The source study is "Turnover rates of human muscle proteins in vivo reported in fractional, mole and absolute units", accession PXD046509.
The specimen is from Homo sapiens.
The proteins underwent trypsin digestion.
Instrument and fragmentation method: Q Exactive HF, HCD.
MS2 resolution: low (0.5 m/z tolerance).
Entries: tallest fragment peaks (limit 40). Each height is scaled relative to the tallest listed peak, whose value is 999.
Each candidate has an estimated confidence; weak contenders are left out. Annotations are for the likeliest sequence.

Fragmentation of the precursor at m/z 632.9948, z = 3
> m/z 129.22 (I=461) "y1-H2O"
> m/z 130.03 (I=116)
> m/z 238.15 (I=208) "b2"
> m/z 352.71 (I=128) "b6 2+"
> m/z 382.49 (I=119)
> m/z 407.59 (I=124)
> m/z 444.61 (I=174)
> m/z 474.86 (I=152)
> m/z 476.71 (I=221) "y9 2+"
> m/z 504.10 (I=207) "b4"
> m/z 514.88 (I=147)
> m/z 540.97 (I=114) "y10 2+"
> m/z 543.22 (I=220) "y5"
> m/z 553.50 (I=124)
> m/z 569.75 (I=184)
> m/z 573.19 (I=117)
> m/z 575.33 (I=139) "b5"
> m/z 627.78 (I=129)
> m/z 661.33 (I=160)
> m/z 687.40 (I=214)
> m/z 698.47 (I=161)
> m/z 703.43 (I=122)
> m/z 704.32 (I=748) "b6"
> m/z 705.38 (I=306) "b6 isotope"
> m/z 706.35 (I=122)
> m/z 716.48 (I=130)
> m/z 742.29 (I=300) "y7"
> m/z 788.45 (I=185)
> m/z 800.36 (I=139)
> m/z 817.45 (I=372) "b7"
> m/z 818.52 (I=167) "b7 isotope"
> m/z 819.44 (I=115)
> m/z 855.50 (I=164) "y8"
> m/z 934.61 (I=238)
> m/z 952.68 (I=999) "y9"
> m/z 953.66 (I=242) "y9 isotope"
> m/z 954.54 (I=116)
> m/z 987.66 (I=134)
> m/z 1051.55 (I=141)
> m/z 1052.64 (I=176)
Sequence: (carb)-GHHEAEIKPLAQSHATK
Assignment confidence: likely
Close rivals: (carb)-GHHEAELKPLAQSHATK (long shot)
Observed mass: 1895.963 Da